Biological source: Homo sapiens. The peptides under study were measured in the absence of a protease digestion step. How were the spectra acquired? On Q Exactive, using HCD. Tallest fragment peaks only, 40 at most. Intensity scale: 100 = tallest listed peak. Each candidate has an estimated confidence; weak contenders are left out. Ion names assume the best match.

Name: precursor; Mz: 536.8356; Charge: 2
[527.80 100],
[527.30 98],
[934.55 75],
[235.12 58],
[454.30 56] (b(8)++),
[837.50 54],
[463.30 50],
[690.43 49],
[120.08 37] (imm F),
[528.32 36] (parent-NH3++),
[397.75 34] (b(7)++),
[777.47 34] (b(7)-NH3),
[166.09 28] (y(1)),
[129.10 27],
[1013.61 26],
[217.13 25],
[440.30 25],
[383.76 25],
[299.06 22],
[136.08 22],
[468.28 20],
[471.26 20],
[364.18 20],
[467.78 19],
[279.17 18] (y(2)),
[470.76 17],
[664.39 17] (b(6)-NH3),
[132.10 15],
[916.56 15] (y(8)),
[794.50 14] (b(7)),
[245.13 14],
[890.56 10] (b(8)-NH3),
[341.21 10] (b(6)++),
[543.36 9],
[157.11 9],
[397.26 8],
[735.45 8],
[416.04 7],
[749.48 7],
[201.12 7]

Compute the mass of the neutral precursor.
Multiplying (m/z − 1.00728) by 2 gives a neutral mass of 1071.657 Da.

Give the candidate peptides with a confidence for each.
1. RPRLSAILF 99%